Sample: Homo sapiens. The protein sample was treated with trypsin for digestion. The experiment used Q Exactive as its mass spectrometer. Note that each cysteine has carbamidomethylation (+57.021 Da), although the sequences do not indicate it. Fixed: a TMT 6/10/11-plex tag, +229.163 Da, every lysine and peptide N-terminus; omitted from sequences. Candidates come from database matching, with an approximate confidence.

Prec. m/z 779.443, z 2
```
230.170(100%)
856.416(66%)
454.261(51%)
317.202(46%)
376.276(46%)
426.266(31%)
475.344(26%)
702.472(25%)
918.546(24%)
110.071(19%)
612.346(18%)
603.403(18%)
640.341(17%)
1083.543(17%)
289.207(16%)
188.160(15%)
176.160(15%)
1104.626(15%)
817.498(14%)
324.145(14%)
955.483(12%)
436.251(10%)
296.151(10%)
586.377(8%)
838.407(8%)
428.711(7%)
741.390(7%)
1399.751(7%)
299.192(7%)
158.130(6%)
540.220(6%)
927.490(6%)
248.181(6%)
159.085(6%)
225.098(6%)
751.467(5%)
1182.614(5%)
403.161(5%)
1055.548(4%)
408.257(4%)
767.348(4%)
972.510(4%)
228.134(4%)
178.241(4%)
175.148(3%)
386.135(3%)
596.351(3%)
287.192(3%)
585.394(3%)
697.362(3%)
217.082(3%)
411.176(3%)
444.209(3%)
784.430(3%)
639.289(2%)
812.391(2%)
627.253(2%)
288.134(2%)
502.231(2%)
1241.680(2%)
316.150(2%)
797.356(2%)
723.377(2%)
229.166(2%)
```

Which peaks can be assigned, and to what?
110.071 = H immonium | 217.082 = internal TD | 228.134 = internal VQ | 230.170 = tag ion | 288.134 = internal WT | 289.207 = a1 | 296.151 = internal HW-CO | 316.150 = internal TDV | 317.202 = b1 | 324.145 = internal HW | 376.276 = y1 | 403.161 = internal WTD | 426.266 = a2 | 428.711 = b5++ | 436.251 = b2-H2O | 444.209 = internal TDVQ | 454.261 = b2 | 475.344 = y2 | 502.231 = internal WTDV | 540.220 = internal HWTD | 585.394 = y3-H2O | 586.377 = y3-NH3 | 603.403 = y3 | 612.346 = a3 | 640.341 = b3 | 702.472 = y4 | 723.377 = b4-H2O | 741.390 = b4 | 817.498 = y5 | 838.407 = b5-H2O | 856.416 = b5 | 918.546 = y6 | 927.490 = a6 | 955.483 = b6 | 1055.548 = a7 | 1083.543 = b7 | 1104.626 = y7 | 1182.614 = b8 | 1241.680 = y8

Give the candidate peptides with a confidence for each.
1. SHWTDVQVK (near certain)

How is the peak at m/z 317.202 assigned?
m/z 317.202 is due to b1, that is, the first residue (S), charge 1+.